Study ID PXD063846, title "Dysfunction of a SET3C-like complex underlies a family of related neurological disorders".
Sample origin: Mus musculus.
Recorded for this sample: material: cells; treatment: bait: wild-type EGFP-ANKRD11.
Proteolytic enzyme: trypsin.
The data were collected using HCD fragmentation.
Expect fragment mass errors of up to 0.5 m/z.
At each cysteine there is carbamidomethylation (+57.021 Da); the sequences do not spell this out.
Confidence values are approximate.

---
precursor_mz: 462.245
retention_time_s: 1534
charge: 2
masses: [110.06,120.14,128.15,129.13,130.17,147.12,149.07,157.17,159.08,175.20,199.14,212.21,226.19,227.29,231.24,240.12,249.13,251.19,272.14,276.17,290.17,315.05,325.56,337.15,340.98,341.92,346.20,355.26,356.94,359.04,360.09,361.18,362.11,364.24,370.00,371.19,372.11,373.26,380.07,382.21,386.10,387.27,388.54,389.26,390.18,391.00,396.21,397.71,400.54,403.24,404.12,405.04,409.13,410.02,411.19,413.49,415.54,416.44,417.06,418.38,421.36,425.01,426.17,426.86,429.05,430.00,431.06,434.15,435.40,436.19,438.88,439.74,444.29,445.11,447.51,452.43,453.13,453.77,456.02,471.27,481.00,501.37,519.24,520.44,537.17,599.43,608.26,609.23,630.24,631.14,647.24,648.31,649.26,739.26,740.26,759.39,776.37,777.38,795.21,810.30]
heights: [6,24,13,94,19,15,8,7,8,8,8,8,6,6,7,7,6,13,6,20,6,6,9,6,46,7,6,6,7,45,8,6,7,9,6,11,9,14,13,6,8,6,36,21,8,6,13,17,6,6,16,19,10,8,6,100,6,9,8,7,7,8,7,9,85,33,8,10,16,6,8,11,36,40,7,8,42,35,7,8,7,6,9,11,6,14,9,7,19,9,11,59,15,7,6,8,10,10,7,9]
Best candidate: KYLDQEK
Probability correct: 0.60
What each peak is: {"y1": 147.12, "y2": 276.17, "y3": 404.12, "y4": 519.24, "b5": 648.31, "y1-H2O": 129.13, "b5-H2O": 630.24, "b6-H2O": 759.39, "p-H2O(2+)": 453.13, "b5-H2O isotope": 631.14, "b5 isotope": 649.26}